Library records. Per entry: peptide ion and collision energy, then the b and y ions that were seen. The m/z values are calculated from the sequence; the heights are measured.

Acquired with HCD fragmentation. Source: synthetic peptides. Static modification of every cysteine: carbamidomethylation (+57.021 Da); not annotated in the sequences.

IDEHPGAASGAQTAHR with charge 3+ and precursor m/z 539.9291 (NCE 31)
#1 156.593 2% (y2 2+)
#2 175.119 25% (y1)
#3 192.111 2% (y3 2+)
#4 229.118 13% (b2)
#5 242.635 7% (y4 2+)
#6 306.664 9% (y5 2+)
#7 312.178 16% (y2)
#8 325.151 2% (b6 2+)
#9 342.183 10% (y6 2+)
#10 358.161 3% (b3)
#11 360.669 2% (b7 2+)
#12 370.694 12% (y7 2+)
#13 383.215 35% (y3)
#14 396.188 4% (b8 2+)
#15 414.210 15% (y8 2+)
#16 439.704 5% (b9 2+)
#17 468.215 12% (b10 2+)
#18 484.263 90% (y4)
#19 495.220 29% (b4)
#20 503.733 7% (b11 2+)
#21 513.757 7% (y11 2+)
#22 562.284 100% (y12 2+)
#23 567.762 4% (b12 2+)
#24 612.321 54% (y5)
#25 630.813 10% (y13 2+)
#26 649.294 4% (b6)
#27 683.358 13% (y6)
#28 695.335 8% (y14 2+)
#29 720.331 12% (b7)
#30 740.380 21% (y7)
#31 752.848 25% (y15 2+)
#32 791.368 19% (b8)
#33 827.412 15% (y8)
#34 878.400 8% (b9)
#35 898.449 6% (y9)
#36 935.422 26% (b10)
#37 1006.459 18% (b11)
#38 1026.508 4% (y11)
#39 1123.560 7% (y12)
#40 1134.517 4% (b12)

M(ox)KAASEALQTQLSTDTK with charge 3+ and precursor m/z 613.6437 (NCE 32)
#1 147.113 7% (y1)
#2 248.160 41% (y2)
#3 276.137 8% (y5 2+)
#4 276.138 8% (b2)
#5 317.647 6% (b6 2+)
#6 347.175 8% (b3)
#7 353.165 19% (b7 2+)
#8 363.187 12% (y3)
#9 409.707 9% (b8 2+)
#10 418.212 11% (b4)
#11 447.232 3% (y8 2+)
#12 464.235 17% (y4)
#13 473.737 4% (b9 2+)
#14 505.244 3% (b5)
#15 524.261 5% (b10 2+)
#16 551.267 58% (y5)
#17 588.290 1% (b11 2+)
#18 634.286 26% (b6)
#19 644.832 1% (b12 2+)
#20 664.351 53% (y6)
#21 705.324 100% (b7)
#22 792.410 22% (y7)
#23 818.408 35% (b8)
#24 893.457 70% (y8)
#25 946.466 8% (b9)
#26 1021.516 22% (y9)
#27 1047.514 1% (b10)
#28 1134.600 2% (y10)

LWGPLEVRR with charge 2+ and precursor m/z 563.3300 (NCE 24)
#1 175.119 60% (y1)
#2 300.171 42% (b2)
#3 357.192 11% (b3)
#4 385.238 40% (y6 2+)
#5 413.748 100% (y7 2+)
#6 430.288 42% (y3)
#7 506.788 75% (y8 2+)
#8 696.372 52% (b6)
#9 826.489 61% (y7)
#10 951.541 66% (b8)

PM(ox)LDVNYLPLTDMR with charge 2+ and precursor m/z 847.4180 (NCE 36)
#1 175.119 44% (y1)
#2 245.095 59% (b2)
#3 306.159 100% (y2)
#4 358.180 9% (b3)
#5 473.206 32% (b4)
#6 572.275 8% (b5)
#7 732.371 82% (y6)
#8 845.455 26% (y7)
#9 1008.518 31% (y8)
#10 1122.561 51% (y9)
#11 1221.630 23% (y10)
#12 1336.657 11% (y11)
#13 1449.741 12% (y12)

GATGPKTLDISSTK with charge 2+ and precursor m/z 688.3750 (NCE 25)
#1 129.066 4% (b2)
#2 147.113 32% (y1)
#3 230.114 6% (b3)
#4 248.160 38% (y2)
#5 287.135 2% (b4)
#6 335.193 26% (y3)
#7 384.188 1% (b5)
#8 421.224 2% (b9 2+)
#9 422.225 25% (y4)
#10 477.766 7% (b10 2+)
#11 496.785 1% (y9 2+)
#12 512.283 8% (b6)
#13 521.282 5% (b11 2+)
#14 535.309 100% (y5)
#15 545.311 30% (y10 2+)
#16 573.822 45% (y11 2+)
#17 613.330 7% (b7)
#18 624.346 78% (y12 2+)
#19 650.336 9% (y6)
#20 659.864 9% (y13 2+)
#21 726.414 7% (b8)
#22 763.420 9% (y7)
#23 841.441 77% (b9)
#24 864.467 18% (y8)
#25 954.525 17% (b10)
#26 992.562 3% (y9)
#27 1041.557 14% (b11)
#28 1089.615 13% (y10)
#29 1128.589 15% (b12)
#30 1146.636 8% (y11)
#31 1229.637 13% (b13)
#32 1247.684 7% (y12)

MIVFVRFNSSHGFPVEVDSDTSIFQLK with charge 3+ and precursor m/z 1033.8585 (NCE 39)
#1 147.113 39% (y1)
#2 245.132 100% (b2)
#3 260.197 45% (y2)
#4 268.166 28% (y4 2+)
#5 344.200 45% (b3)
#6 388.255 19% (y3)
#7 535.324 52% (y4)
#8 659.840 14% (b11 2+)
#9 688.351 40% (b12 2+)
#10 746.438 16% (b6)
#11 761.885 19% (b13 2+)
#12 924.467 20% (b16 2+)
#13 1132.544 15% (b20 2+)
#14 1181.614 55% (b10)
#15 1252.642 21% (y11)

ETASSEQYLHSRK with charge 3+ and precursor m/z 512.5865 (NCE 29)
#1 147.113 3% (y1)
#2 231.098 13% (b2)
#3 264.156 1% (y4 2+)
#4 302.135 1% (b3)
#5 390.246 4% (y3)
#6 402.230 4% (y6 2+)
#7 466.259 11% (y7 2+)
#8 527.305 7% (y4)
#9 530.780 23% (y8 2+)
#10 574.296 72% (y9 2+)
#11 617.812 100% (y10 2+)
#12 640.389 3% (y5)
#13 653.331 91% (y11 2+)
#14 703.855 7% (y12 2+)
#15 803.452 3% (y6)
#16 931.511 1% (y7)

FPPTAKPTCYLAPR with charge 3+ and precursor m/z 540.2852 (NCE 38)
#1 175.119 24% (y1)
#2 245.128 8% (b2)
#3 272.172 14% (y2)
#4 343.209 11% (y3)
#5 456.293 11% (y4)
#6 489.247 7% (y8 2+)
#7 553.295 3% (y9 2+)
#8 619.356 11% (y5)
#9 639.337 3% (y11 2+)
#10 687.864 4% (y12 2+)
#11 779.387 8% (y6)
#12 880.435 11% (y7)
#13 977.487 100% (y8)
#14 1176.619 8% (y10)

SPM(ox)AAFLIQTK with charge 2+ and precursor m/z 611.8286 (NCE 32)
#1 147.113 34% (y1)
#2 185.092 24% (b2)
#3 248.160 33% (y2)
#4 332.127 18% (b3)
#5 376.219 31% (y3)
#6 403.165 30% (b4)
#7 474.202 21% (b5)
#8 489.303 27% (y4)
#9 519.786 11% (y9 2+)
#10 568.313 100% (y10 2+)
#11 602.387 23% (y5)
#12 621.270 13% (b6)
#13 734.354 9% (b7)
#14 749.456 63% (y6)
#15 820.493 53% (y7)
#16 847.438 7% (b8)
#17 891.530 62% (y8)
#18 1038.565 23% (y9)

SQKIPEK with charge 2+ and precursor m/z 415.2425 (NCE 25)
#1 147.113 30% (y1)
#2 216.098 58% (b2)
#3 276.155 5% (y2)
#4 307.697 4% (y5 2+)
#5 342.190 1% (b6 2+)
#6 344.193 14% (b3)
#7 371.727 8% (y6 2+)
#8 373.208 100% (y3)
#9 457.277 48% (b4)
#10 486.292 42% (y4)
#11 554.330 3% (b5)
#12 614.387 92% (y5)
#13 683.372 16% (b6)
#14 742.446 1% (y6)

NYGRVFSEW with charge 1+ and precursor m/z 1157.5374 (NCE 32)
#1 278.114 23% (b2)
#2 491.236 57% (b4)
#3 590.305 15% (b5)
#4 953.448 100% (b8)
#5 1043.495 16% (y8)